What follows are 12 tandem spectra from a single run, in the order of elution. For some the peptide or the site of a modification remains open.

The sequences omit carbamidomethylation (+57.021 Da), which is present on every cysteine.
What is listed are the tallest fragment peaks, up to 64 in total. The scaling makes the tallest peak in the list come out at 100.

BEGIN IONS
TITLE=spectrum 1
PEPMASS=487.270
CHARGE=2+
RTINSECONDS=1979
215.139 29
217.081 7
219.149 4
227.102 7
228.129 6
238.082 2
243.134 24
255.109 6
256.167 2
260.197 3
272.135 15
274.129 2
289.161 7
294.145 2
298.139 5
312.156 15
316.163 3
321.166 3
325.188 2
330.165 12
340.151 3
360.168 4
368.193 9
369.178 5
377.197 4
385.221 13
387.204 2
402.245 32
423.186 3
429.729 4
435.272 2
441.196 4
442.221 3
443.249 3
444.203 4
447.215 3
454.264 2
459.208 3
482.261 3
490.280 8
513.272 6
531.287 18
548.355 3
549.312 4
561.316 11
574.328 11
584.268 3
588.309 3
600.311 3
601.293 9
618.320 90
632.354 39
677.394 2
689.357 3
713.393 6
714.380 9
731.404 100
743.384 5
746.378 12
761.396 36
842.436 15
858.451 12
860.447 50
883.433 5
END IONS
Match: IEISELNR, 90%
Explained intensity: 64%
Order not fixed by the main ion series: N7-R8
Peak labels: 215.14 is a2 | 217.08 is SE internal | 243.13 is b2 | 272.14 is y2-NH3 | 289.16 is y2 | 312.16 is EIS-H2O internal | 330.17 is EIS internal | 385.22 is y3-NH3 | 402.25 is y3 | 443.25 is b4 | 459.21 is EISE internal | 513.27 is y4-H2O | 531.29 is y4 | 600.31 is y5-H2O | 601.29 is y5-NH3 | 618.32 is y5 | 713.39 is y6-H2O | 714.38 is y6-NH3 | 731.40 is y6 | 842.44 is y7-H2O | 860.45 is y7

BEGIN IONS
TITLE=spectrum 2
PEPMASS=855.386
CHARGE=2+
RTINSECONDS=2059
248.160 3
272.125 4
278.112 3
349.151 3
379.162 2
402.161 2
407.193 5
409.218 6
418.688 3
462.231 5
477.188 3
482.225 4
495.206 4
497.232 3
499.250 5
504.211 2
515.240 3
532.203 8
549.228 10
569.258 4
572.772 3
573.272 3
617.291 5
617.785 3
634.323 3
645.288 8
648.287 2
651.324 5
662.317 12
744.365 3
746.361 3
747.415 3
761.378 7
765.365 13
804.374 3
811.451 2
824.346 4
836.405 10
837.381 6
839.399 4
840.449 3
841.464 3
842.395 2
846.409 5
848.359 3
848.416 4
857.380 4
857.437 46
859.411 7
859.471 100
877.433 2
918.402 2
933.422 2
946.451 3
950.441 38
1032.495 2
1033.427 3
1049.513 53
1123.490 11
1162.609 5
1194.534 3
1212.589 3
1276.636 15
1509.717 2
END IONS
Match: AESNLASCEADLEATK at M+1, 40%
Peak labels: 248.16 is y2 | 402.16 is b4 | 497.23 is b5-H2O | 515.24 is b5 | 569.26 is b6-NH3 | 859.41 is y8-NH3 | 1033.43 is b10 | 1123.49 is y10 | 1194.53 is y11

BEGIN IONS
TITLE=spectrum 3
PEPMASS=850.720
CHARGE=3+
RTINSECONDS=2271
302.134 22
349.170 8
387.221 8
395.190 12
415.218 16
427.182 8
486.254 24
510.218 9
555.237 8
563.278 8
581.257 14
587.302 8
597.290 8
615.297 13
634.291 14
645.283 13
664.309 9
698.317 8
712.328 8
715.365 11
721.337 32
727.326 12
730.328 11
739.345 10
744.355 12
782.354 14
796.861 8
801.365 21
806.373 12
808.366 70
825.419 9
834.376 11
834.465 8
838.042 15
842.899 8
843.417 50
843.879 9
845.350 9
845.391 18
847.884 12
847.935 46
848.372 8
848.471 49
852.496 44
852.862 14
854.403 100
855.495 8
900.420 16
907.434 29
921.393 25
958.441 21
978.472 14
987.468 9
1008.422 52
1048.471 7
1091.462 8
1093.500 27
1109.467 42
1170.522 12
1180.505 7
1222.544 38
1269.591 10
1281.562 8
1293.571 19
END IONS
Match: QSTQEAVVDPDVTATSN(+0.98)GDASAETR, 98%
Explained intensity: 30%
Order not fixed by the main ion series: Q1-A6, P10-D11, G18-A20, S21-R25
Peak labels: 302.13 is AET internal | 427.18 is VDPD internal | 555.24 is y11++ | 563.28 is y5 | 645.28 is b6 | 727.33 is b7-NH3 | 744.36 is b7 | 796.86 is y16++ | 806.37 is y8 | 825.42 is b8-H2O | 843.42 is b8 | 845.35 is y17-H2O++ | 921.39 is y9 | 958.44 is b9 | 1008.42 is y10 | 1091.46 is y11-H2O | 1109.47 is y11 | 1170.52 is b11 | 1180.51 is y12 | 1269.59 is b12 | 1281.56 is y13

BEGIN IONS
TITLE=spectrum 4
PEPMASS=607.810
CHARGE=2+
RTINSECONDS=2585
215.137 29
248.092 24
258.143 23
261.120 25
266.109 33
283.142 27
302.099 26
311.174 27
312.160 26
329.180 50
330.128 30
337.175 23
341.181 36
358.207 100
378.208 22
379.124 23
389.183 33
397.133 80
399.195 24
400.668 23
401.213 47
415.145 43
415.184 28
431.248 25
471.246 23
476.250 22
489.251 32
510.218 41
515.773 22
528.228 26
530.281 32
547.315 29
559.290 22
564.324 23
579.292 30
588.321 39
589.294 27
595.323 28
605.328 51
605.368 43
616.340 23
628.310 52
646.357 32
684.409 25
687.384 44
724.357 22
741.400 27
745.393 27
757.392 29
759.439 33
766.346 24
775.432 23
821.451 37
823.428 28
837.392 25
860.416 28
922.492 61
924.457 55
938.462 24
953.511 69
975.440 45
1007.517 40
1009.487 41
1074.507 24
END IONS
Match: (+26.02)-EGDSLVVMPNK, 85%
Explained intensity: 22%
Order not fixed by the main ion series: G2-S4, P9-K11
Peak labels: 341.18 is y3-NH3 | 358.21 is y3 | 397.13 is b4-H2O | 415.15 is b4 | 489.25 is y4 | 510.22 is b5-H2O | 528.23 is b5 | 530.28 is y10++ | 588.32 is y5 | 687.38 is y6

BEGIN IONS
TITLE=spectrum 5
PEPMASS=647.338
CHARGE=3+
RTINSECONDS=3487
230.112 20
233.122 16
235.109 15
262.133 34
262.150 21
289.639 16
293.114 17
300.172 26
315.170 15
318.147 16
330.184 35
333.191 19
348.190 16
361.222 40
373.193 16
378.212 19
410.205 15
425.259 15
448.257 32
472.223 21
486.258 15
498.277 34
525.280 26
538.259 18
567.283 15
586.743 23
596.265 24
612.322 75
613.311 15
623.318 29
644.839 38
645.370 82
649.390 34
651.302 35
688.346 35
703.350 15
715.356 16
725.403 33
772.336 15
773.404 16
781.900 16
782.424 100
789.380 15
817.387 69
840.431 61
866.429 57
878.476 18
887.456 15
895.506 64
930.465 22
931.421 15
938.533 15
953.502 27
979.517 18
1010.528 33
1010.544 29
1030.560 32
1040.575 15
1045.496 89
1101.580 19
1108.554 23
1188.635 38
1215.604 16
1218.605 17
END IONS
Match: (+26.02)-HLTFYELDLGLNHVSR, 60%
Peak labels: 262.15 is y2 | 293.11 is YE internal | 361.22 is y3 | 378.21 is b3 | 448.26 is y8++ | 498.28 is y4 | 525.28 is b4 | 612.32 is y5 | 688.35 is b5 | 725.40 is y6 | 781.90 is y13++ | 782.42 is y7 | 817.39 is b6 | 878.48 is y8-NH3 | 895.51 is y8 | 930.47 is b7 | 1010.54 is y9 | 1045.50 is b8 | 1215.60 is b10

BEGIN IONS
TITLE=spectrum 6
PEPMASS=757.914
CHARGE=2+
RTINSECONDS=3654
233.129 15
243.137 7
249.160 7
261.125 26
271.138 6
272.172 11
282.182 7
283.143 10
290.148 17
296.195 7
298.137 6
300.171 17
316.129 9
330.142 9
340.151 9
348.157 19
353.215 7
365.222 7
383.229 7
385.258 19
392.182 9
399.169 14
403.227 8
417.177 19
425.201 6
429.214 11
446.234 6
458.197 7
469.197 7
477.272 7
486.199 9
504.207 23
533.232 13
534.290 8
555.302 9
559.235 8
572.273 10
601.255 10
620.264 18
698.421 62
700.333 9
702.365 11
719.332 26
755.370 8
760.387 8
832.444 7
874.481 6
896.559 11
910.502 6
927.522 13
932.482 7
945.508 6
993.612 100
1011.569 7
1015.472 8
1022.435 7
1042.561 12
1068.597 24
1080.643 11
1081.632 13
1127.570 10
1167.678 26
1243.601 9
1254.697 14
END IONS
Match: (+42.01)-AFSSSPVVPLAIER, 35%
Peak labels: 233.13 is a2 | 243.14 is IE internal | 261.13 is b2 | 282.18 is PLA internal | 330.14 is b3-H2O | 348.16 is b3 | 383.23 is SPVV internal | 417.18 is b4-H2O | 504.21 is b5-H2O | 698.42 is y6 | 700.33 is b7-H2O | 896.56 is y8 | 993.61 is y9 | 1080.64 is y10 | 1167.68 is y11 | 1254.70 is y12

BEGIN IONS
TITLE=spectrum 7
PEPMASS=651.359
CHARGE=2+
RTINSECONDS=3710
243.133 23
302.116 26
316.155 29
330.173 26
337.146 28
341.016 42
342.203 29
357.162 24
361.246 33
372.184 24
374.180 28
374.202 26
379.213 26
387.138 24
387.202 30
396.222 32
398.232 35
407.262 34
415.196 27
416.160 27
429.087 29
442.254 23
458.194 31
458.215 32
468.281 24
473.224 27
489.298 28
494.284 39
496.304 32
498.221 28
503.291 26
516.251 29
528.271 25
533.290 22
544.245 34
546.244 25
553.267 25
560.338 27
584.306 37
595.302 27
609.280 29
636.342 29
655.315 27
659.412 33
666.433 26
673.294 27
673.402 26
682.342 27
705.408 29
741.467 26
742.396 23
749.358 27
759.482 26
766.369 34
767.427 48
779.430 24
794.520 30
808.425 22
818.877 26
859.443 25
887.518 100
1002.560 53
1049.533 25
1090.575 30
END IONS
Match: (+26.02)-SGMLEVVAQTIK, 85%
Explained intensity: 18%
Order not fixed by the main ion series: S1-M3, T10-K12
Peak labels: 302.12 is b3 | 361.25 is y3 | 415.20 is b4 | 489.30 is y4 | 516.25 is a5 | 544.25 is b5 | 560.34 is y5 | 659.41 is y6 | 887.52 is y8

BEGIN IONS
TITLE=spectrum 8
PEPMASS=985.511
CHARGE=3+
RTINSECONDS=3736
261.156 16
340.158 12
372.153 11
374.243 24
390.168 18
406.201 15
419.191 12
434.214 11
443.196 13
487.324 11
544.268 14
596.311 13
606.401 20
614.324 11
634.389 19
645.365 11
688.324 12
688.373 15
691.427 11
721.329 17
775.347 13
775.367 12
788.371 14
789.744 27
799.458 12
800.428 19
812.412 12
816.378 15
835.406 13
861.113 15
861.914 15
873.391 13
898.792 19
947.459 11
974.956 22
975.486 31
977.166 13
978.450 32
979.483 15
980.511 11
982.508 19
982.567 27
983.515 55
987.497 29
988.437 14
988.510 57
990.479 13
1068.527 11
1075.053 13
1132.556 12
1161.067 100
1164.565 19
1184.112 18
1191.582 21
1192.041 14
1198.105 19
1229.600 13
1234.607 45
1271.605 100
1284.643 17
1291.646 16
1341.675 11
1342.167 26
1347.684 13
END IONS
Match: LFLLFN(+0.98)GTTGTENVAPEHNVAPGNISLK, 55% / LFLLFNGTTGTEN(+0.98)VAPEHNVAPGNISLK, 5%
Peak labels (top candidate): 261.16 is b2 | 340.16 is APGN internal | 374.24 is b3 | 487.32 is b4 | 606.40 is a5 | 634.39 is b5 | 688.37 is y13++ | 799.46 is y8 | 898.79 is y26+++ | 1075.05 is y21++ | 1161.07 is y23++ | 1234.61 is y24++ | 1347.68 is y26++

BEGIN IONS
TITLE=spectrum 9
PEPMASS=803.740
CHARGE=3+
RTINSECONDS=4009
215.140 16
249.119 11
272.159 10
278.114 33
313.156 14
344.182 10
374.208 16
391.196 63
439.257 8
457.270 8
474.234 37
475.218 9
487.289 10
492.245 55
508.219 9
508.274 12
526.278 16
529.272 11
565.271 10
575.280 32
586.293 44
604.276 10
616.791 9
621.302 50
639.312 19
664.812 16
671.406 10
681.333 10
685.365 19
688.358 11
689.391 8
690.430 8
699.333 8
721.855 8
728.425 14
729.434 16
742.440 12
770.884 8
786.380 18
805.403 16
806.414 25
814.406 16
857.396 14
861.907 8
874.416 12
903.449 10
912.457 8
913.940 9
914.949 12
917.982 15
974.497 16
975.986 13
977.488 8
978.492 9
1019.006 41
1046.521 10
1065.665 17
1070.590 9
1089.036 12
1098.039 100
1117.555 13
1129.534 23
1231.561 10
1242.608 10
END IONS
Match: TLGTSN(+0.98)GSLVHVIWEEVGPDAAR, 85%
Explained intensity: 31%
Order not fixed by the main ion series: T1-L2, S5-N6, G7-V12, W14-E15, P19-R23
Peak labels: 215.14 is b2 | 272.16 is b3 | 529.27 is y5 | 565.27 is y10++ | 586.29 is y6 | 685.37 is y7 | 814.41 is y8 | 903.45 is b17-H2O++ | 912.46 is b17++ | 917.98 is y17++ | 1019.01 is y19++ | 1089.04 is y21-H2O++ | 1098.04 is y21++ | 1129.53 is y10 | 1242.61 is y11

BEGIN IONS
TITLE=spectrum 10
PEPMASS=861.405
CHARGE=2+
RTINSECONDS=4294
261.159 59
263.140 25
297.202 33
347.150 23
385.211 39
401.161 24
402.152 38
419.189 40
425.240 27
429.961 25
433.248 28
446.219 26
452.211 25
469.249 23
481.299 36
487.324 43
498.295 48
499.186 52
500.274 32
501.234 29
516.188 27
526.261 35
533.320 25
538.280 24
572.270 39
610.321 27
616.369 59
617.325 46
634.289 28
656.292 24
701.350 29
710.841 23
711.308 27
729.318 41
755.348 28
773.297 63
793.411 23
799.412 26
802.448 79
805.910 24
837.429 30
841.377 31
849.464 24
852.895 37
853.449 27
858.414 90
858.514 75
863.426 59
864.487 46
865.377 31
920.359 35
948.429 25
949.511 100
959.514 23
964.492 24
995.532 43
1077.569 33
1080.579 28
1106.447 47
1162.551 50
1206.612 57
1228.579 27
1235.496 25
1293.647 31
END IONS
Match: (+26.02)-EGSESEQFWELLGGK, 75%
Peak labels: 261.16 is y3 | 487.32 is y5 | 516.19 is b5 | 616.37 is y6 | 773.30 is b7 | 802.45 is y7 | 852.90 is precursor-NH3++ | 920.36 is b8 | 949.51 is y8 | 1077.57 is y9 | 1106.45 is b9 | 1206.61 is y10 | 1235.50 is b10 | 1293.65 is y11

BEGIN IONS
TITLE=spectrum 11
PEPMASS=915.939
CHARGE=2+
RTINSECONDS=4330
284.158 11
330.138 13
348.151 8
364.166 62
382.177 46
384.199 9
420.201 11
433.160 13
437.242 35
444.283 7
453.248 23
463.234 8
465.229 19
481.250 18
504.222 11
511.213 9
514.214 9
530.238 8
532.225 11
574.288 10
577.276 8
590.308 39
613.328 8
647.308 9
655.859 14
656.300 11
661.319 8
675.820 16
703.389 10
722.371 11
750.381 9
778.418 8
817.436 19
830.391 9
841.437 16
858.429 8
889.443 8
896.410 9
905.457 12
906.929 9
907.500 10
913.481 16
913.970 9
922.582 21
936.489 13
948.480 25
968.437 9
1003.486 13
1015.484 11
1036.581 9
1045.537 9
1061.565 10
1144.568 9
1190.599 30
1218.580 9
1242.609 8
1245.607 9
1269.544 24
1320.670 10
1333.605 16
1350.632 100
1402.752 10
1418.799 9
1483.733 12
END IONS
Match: FSFVPDLTHYLYTNN, 75%
Peak labels: 330.14 is y3-H2O | 348.15 is y3 | 364.17 is b3-H2O | 382.18 is b3 | 453.25 is a4 | 463.23 is b4-H2O | 481.25 is b4 | 511.21 is y4 | 577.28 is HYLY internal | 675.82 is y11++ | 889.44 is b8-H2O | 906.93 is precursor-H2O++ | 1320.67 is b11 | 1333.61 is y11-NH3 | 1350.63 is y11 | 1483.73 is b12

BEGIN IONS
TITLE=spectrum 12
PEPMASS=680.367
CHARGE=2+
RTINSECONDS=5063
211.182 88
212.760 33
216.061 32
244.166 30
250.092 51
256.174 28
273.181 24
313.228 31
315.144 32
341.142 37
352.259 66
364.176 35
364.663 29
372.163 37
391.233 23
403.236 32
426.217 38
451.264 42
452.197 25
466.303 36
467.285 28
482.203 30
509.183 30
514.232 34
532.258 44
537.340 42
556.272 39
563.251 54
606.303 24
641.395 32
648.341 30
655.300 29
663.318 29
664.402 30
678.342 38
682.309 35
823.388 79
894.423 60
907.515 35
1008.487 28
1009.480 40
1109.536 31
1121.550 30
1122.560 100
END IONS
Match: (+26.02)-IVLNALFSEDGR, 40%
Peak labels: 211.18 is a2 | 352.26 is b3 | 466.30 is b4 | 537.34 is b5 | 563.25 is y5 | 823.39 is y7 | 894.42 is y8 | 1008.49 is y9 | 1121.55 is y10

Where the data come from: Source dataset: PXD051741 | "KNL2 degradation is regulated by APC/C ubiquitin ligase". The origin of the sample is Arabidopsis thaliana. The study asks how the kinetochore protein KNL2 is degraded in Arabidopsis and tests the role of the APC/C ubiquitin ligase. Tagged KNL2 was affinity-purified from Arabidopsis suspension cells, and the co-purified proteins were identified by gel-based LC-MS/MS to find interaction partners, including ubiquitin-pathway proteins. Conditions of this sample: extract: IgG bead affinity purification, in-gel tryptic digest. Digestion was done with trypsin. Source instrument: maXis.